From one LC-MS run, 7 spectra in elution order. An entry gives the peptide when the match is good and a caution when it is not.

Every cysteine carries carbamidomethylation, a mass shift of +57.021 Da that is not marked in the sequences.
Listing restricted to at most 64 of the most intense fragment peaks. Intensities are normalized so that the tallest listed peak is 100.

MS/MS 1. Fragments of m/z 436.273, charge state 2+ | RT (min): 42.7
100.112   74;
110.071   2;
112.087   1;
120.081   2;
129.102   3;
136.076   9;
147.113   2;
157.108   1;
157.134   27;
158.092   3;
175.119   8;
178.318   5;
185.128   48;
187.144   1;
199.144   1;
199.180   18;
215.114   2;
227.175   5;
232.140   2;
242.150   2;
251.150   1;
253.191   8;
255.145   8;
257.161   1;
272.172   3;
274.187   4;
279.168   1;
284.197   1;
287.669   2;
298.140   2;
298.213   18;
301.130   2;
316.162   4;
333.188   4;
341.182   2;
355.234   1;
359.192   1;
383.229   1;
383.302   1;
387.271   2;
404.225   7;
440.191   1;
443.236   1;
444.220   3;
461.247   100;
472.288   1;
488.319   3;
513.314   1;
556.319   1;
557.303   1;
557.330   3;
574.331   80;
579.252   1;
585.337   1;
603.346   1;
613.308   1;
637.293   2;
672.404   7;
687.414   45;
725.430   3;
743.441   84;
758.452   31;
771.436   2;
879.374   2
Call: IAIIGATGR (confidence 0.75) or IAILGATGR (confidence 0.25)
Annotated peaks for the first candidate:
100.112   74 "?";
110.071   2 "?";
112.087   1 "imm(R-NH3)";
120.081   2 "?";
129.102   3 "?";
136.076   9 "?";
147.113   2 "?";
157.108   1 "y(1)-H2O";
157.134   27 "a(2)";
158.092   3 "y(1)-NH3";
175.119   8 "y(1)";
178.318   5 "?";
185.128   48 "b(2)";
187.144   1 "?";
199.144   1 "?";
199.180   18 "II-CO internal";
215.114   2 "y(2)-NH3";
227.175   5 "II internal";
232.140   2 "y(2)";
242.150   2 "IGA internal";
251.150   1 "?";
253.191   8 "?";
255.145   8 "?";
257.161   1 "?";
272.172   3 "?";
274.187   4 "?";
279.168   1 "?";
284.197   1 "IIG internal";
287.669   2 "y(6)++";
298.140   2 "?";
298.213   18 "b(3)";
301.130   2 "?";
316.162   4 "y(3)-NH3";
333.188   4 "y(3)";
341.182   2 "?";
355.234   1 "AIIG internal";
359.192   1 "?";
383.229   1 "?";
383.302   1 "?";
387.271   2 "?";
404.225   7 "y(4)";
440.191   1 "?";
443.236   1 "y(5)-H2O";
444.220   3 "y(5)-NH3";
461.247   100 "y(5)";
472.288   1 "?";
488.319   3 "?";
513.314   1 "?";
556.319   1 "y(6)-H2O";
557.303   1 "y(6)-NH3";
557.330   3 "?";
574.331   80 "y(6)";
579.252   1 "?";
585.337   1 "?";
603.346   1 "?";
613.308   1 "?";
637.293   2 "?";
672.404   7 "?";
687.414   45 "y(7)";
725.430   3 "?";
743.441   84 "?";
758.452   31 "y(8)";
771.436   2 "?";
879.374   2 "?"
Likely interfering peptide: YHPHGDTAVYDTIVR, charge 4, m/z 436.72; its peaks: 274.187 y(2); 301.130 b(2); 387.271 y(3); 488.319 y(4); 603.346 y(5); 879.374 b(8)

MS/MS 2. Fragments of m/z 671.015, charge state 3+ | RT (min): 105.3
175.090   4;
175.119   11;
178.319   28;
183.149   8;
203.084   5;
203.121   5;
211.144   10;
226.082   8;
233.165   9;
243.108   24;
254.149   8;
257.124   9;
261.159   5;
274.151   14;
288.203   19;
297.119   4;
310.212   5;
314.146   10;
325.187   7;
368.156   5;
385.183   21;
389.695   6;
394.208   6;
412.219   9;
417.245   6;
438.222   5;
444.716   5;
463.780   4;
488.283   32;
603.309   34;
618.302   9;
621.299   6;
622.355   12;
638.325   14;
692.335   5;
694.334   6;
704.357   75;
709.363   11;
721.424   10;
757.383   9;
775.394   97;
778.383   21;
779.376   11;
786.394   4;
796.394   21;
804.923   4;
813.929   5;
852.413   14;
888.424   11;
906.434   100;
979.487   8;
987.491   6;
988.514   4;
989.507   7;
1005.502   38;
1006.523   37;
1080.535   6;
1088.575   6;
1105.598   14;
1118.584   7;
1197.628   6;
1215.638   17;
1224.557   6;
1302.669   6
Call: AANQPGVASPLVMATDAELR (confidence 0.98)
Monoisotopic mass: 2010.0204 Da
Explained intensity: 77%
Annotated peaks:
175.090   4 "MA-CO internal";
175.119   11 "y(1)";
178.319   28 "?";
183.149   8 "PL-CO internal";
203.084   5 "MA internal";
203.121   5 "?";
211.144   10 "PL internal";
226.082   8 "?";
233.165   9 "?";
243.108   24 "?";
254.149   8 "PGV internal";
257.124   9 "b(3)";
261.159   5 "?";
274.151   14 "?";
288.203   19 "y(2)";
297.119   4 "?";
310.212   5 "PLV internal";
314.146   10 "?";
325.187   7 "PGVA internal";
368.156   5 "b(4)-NH3";
385.183   21 "b(4)";
389.695   6 "?";
394.208   6 "?";
412.219   9 "PGVAS internal";
417.245   6 "y(3)";
438.222   5 "?";
444.716   5 "y(8)-H2O++";
463.780   4 "?";
488.283   32 "y(4)";
603.309   34 "y(5)";
618.302   9 "?";
621.299   6 "b(7)-NH3";
622.355   12 "?";
638.325   14 "b(7)";
692.335   5 "b(8)-NH3";
694.334   6 "?";
704.357   75 "y(6)";
709.363   11 "b(8)";
721.424   10 "?";
757.383   9 "y(7)-H2O";
775.394   97 "y(7)";
778.383   21 "b(9)-H2O";
779.376   11 "?";
786.394   4 "?";
796.394   21 "b(9)";
804.923   4 "y(16)-H2O++";
813.929   5 "y(16)++";
852.413   14 "?";
888.424   11 "y(8)-H2O";
906.434   100 "y(8)";
979.487   8 "?";
987.491   6 "y(9)-H2O";
988.514   4 "b(11)-H2O";
989.507   7 "b(11)-NH3";
1005.502   38 "y(9)";
1006.523   37 "b(11)";
1080.535   6 "?";
1088.575   6 "b(12)-NH3";
1105.598   14 "b(12)";
1118.584   7 "y(10)";
1197.628   6 "y(11)-H2O";
1215.638   17 "y(11)";
1224.557   6 "?";
1302.669   6 "y(12)"
Likely interfering peptide: NQAIVFLGWEPHPMNTR, charge 3, m/z 670.67; its peaks: 243.108 b(2); 314.146 b(3); 618.302 y(5); 852.413 y(7); 1224.557 y(10)

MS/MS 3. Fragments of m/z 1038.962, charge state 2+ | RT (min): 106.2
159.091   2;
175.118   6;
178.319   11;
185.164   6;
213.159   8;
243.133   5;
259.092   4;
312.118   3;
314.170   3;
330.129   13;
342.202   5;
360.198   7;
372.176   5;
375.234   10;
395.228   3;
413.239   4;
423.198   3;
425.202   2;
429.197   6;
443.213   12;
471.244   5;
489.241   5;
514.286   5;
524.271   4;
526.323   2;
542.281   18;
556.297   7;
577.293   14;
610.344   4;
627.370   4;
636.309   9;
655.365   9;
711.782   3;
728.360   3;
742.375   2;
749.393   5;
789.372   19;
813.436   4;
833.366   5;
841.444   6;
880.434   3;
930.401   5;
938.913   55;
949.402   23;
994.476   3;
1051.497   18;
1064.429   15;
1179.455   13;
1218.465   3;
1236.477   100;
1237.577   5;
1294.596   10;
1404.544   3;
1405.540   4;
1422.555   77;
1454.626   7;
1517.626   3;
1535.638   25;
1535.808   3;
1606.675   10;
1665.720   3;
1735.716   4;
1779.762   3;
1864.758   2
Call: not identified

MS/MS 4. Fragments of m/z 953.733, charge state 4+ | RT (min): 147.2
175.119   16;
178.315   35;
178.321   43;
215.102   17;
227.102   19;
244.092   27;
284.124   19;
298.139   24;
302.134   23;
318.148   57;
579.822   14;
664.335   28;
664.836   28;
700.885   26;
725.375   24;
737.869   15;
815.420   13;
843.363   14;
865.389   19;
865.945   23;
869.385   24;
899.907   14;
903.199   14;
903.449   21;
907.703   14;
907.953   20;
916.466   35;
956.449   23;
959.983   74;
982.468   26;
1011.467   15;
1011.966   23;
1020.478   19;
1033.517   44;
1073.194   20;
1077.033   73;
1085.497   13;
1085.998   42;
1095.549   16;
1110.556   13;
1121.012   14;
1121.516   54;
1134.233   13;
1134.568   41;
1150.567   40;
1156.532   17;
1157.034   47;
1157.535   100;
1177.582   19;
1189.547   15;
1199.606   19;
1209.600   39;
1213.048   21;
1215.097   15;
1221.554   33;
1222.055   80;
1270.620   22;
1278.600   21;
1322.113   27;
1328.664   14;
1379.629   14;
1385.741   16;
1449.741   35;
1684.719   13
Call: no peptide assigned

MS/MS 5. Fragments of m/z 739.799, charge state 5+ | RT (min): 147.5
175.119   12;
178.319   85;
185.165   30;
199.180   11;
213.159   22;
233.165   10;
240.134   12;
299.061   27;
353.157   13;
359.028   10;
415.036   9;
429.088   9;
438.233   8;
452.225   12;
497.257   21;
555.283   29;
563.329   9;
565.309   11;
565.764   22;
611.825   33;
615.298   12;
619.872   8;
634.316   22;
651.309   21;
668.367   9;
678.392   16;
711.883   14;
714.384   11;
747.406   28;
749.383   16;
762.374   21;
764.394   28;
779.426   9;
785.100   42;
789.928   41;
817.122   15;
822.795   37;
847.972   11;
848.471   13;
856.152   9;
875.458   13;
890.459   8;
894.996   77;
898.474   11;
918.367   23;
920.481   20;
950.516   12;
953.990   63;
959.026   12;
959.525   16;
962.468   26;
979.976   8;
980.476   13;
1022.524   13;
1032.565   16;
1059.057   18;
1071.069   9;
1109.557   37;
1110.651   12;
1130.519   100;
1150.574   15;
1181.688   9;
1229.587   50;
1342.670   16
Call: unknown

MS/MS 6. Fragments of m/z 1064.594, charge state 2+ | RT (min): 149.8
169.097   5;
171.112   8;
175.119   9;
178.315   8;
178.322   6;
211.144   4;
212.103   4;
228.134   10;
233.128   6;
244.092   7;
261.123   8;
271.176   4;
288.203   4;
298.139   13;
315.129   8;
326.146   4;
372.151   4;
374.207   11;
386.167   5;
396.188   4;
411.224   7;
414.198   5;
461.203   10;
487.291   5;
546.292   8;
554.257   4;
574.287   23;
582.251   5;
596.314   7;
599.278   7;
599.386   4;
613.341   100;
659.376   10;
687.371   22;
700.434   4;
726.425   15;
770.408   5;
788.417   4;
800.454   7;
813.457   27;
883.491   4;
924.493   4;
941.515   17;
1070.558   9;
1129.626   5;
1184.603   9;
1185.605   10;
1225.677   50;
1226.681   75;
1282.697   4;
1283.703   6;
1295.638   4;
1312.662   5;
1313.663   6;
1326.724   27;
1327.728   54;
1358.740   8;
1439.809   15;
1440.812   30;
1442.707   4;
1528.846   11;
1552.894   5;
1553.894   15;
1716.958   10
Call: no confident match
Seems to contain ions of: LPAEYLITPGELETPTLLR, charge 2, m/z 1063.59; its peaks: 175.119 y(1); 211.144 b(2); 288.203 y(2); 411.224 b(4); 574.287 b(5); 599.386 y(5); 687.371 b(6); 700.434 y(6); 800.454 b(7); 1225.677 y(11); 1326.724 y(12); 1439.809 y(13); 1552.894 y(14)

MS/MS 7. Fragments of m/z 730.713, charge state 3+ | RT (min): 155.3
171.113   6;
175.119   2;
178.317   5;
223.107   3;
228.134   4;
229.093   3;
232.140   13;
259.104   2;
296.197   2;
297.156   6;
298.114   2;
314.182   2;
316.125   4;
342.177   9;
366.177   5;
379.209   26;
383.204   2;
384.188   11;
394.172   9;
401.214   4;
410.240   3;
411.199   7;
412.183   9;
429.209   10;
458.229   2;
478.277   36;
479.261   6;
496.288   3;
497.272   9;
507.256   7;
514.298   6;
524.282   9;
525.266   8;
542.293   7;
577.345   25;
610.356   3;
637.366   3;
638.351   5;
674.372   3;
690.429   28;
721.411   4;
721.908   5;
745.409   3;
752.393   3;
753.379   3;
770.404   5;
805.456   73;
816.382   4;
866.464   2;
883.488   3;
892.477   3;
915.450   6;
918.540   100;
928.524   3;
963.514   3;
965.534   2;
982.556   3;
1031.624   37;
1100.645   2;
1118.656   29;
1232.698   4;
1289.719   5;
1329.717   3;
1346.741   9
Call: no peptide assigned
Seems to contain ions of: LGGNSLLDLVVFGR, charge 2, m/z 730.41; its peaks: 171.113 b(2); 175.119 y(1); 228.134 b(3); 232.140 y(2); 342.177 b(4); 379.209 y(3); 429.209 b(5); 478.277 y(4); 542.293 b(6); 577.345 y(5); 690.429 y(6); 770.404 b(8); 805.456 y(7); 883.488 b(9); 918.540 y(8); 982.556 b(10); 1031.624 y(9); 1118.656 y(10); 1232.698 y(11); 1289.719 y(12); 1346.741 y(13)

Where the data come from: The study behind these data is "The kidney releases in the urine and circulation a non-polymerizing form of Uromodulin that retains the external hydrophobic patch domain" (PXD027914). The study asks whether a non-polymerizing form of uromodulin that keeps the external hydrophobic patch (THP+EHP) exists in urine and serum. Uromodulin was immunoprecipitated from human urine (after removing polymerizing THP) or from serum and digested with trypsin or chymotrypsin to map its C terminus by LC-MS/MS with different fragmentation modes. Digestion enzyme: trypsin. The technique used to fragment the peptides was HCD.